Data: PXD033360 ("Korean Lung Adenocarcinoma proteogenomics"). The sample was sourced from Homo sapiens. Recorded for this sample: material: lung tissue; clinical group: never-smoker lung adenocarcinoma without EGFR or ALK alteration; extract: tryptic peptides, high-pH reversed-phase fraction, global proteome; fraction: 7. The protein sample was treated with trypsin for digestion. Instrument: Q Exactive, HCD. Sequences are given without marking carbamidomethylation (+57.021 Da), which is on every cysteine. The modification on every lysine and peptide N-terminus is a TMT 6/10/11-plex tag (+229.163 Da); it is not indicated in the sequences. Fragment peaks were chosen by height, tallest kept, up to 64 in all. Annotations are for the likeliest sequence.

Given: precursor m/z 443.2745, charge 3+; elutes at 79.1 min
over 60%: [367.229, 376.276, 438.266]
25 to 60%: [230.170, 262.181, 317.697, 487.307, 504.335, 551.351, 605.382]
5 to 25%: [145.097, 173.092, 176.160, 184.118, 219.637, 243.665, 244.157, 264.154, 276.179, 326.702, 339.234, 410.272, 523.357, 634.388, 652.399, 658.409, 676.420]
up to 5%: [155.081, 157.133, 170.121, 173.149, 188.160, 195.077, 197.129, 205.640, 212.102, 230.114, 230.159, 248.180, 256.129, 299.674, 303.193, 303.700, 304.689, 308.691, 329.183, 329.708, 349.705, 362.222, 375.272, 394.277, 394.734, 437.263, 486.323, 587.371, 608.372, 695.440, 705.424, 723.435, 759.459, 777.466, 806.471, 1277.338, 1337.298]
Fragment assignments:
  145.097 internal TA-CO
  155.081 internal TA-H2O
  173.092 internal TA
  184.118 b1++
  212.102 internal TQ-H2O
  219.637 b2++
  230.114 internal TQ
  230.170 tag ion
  244.157 y2-NH3++
  276.179 b3++
  303.193 y3++
  317.697 b4-H2O++
  326.702 b4++
  329.708 y4-H2O++
  339.234 a1
  362.222 b5++
  367.229 b1
  376.276 y1
  410.272 a2
  438.266 b2
  486.323 y2-H2O
  487.307 y2-NH3
  504.335 y2
  523.357 a3
  551.351 b3
  587.371 y3-H2O
  605.382 y3
  634.388 b4-H2O
  652.399 b4
  658.409 y4-H2O
  676.420 y4
  695.440 a5
  705.424 b5-H2O
  723.435 b5
  759.459 y5-H2O
  777.466 y5
  806.471 b6-H2O
Proposed sequence: HAITATQK (prob. 0.99)
Mods: only the fixed ones; Precursor error: -0.6 ppm; Explained intensity: 83%; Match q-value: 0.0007; From protein: Glyceraldehyde-3-phosphate dehydrogenase (GAPDH, P04406); Residues: 179-186; Protein's organism: Homo sapiens; Cleavage: one end was not made by the enzyme; Order taken from the database: none